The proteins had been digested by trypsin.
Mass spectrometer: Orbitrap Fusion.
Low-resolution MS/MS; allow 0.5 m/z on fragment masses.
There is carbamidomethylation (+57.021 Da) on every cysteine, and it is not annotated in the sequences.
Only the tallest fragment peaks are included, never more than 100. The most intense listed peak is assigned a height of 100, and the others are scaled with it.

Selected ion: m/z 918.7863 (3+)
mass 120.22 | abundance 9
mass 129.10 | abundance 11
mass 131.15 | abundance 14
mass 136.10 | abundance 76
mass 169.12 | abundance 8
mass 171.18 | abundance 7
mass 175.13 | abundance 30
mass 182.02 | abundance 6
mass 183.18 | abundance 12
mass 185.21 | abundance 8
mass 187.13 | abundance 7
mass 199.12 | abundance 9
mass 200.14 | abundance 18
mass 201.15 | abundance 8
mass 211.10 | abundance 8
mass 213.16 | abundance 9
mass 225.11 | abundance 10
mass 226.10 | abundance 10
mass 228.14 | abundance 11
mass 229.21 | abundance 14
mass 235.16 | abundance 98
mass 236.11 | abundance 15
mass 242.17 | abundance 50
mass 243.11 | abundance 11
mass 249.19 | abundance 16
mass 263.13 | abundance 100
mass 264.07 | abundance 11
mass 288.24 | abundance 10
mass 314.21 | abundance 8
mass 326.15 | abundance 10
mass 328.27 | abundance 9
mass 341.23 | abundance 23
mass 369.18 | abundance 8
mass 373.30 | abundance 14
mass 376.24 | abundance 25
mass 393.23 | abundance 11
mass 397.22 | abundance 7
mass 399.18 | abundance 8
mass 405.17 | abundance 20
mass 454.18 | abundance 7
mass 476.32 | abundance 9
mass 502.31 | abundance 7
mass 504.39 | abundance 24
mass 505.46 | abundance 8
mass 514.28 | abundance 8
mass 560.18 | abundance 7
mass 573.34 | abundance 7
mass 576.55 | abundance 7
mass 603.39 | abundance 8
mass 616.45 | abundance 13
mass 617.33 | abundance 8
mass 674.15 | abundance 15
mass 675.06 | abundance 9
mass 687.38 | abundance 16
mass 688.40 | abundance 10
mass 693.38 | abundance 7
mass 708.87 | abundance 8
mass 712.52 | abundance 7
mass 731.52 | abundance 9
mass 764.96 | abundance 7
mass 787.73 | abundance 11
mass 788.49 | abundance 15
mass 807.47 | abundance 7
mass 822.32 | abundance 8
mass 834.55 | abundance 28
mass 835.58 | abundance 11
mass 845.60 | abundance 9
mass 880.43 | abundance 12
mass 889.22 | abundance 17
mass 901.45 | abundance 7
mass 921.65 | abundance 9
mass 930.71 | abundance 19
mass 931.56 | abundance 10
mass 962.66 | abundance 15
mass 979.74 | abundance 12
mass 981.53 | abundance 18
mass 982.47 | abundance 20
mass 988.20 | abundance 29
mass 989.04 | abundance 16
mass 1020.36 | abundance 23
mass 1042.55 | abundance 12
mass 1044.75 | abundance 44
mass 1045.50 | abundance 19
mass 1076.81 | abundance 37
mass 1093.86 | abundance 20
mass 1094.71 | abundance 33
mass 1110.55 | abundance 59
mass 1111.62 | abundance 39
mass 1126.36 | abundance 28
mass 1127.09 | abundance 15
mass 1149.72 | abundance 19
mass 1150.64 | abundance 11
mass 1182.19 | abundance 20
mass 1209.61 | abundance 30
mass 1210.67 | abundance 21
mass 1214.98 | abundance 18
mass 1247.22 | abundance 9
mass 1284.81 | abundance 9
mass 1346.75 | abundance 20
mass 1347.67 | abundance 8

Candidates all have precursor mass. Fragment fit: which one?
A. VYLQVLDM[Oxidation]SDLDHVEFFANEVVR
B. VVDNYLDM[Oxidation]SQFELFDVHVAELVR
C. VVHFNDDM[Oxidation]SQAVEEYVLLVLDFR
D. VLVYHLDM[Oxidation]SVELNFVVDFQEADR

A, sequence VYLQVLDM[Oxidation]SDLDHVEFFANEVVR. b and y ions that find a matching peak: 25 for A, 4 for B, 5 for C and 5 for D.

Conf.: confident
Matched peaks: 120.22 is imm(F); 136.10 is imm(Y); 175.13 is y1; 187.13 is y3^2; 235.16 is a2; 263.13 is b2; 373.30 is y3; 376.24 is b3; 476.32 is a4; 502.31 is y4; 504.39 is b4; 505.46 is b4 M+1; 603.39 is b5; 616.45 is y5; 674.15 is y11^2; 687.38 is y6; 731.52 is y12^2; 834.55 is y7; 835.58 is y7 M+1; 845.60 is y14^2; 889.22 is y15^2; 962.66 is y16^2; 981.53 is y8; 1076.81 is y18^2; 1110.55 is y9; 1111.62 is y9 M+1; 1127.09 is b19^2; 1209.61 is y10; 1210.67 is y10 M+1; 1346.75 is y11; 1347.67 is y11 M+1